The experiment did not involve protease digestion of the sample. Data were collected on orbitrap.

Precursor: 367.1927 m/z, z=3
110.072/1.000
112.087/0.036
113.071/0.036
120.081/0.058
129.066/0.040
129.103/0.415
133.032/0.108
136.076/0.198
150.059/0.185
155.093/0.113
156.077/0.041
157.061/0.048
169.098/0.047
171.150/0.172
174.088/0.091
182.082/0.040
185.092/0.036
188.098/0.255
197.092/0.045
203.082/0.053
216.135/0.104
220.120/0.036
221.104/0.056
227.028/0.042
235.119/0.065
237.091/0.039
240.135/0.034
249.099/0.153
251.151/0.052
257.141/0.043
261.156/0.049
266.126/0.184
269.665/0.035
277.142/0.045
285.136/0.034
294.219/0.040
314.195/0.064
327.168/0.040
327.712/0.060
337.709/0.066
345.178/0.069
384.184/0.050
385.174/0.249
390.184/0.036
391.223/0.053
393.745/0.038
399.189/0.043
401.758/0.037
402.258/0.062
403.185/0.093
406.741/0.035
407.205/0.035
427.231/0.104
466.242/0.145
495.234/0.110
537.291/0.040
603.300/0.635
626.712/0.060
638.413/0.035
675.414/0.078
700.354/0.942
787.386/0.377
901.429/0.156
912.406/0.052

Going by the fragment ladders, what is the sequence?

The precursor at m/z 367.1927, charge 3+, has a neutral mass of 1098.556 Da.

Beginning at water plus a proton (19.018), read the y ions from the C-terminus:
y1 182.082: +163.064 = Y
y3 466.242: +284.160 = a gap (could be Q + R, in either order)
y4 603.300: +137.058 = H
y5 700.354: +97.054 = P
y6 787.386: +87.032 = S
y7 901.429: +114.043 = N
Remaining mass between the last y ion and MH+: 198.13 = a gap consistent with V + V

Combined: <gap 198.13>NSPH<gap 284.160>Y. These steps give only the mass of each gap.

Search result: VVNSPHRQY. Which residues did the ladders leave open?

198.13 = VV (calculated 198.137)
284.160 = RQ (calculated 284.160)
Whole peptide: calculated 1098.557 Da, measured 1098.556.

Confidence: high, 99%
Peaks accounted for: 110.072 = Imm-H | 112.087 = Imm-R-NH3 | 136.076 = Imm-Y | 171.150 = a2 | 182.082 = y1 | 185.092 = internal SP | 235.119 = internal PH | 391.223 = internal PHR | 466.242 = y3 | 603.300 = y4 | 700.354 = y5 | 787.386 = y6 | 901.429 = y7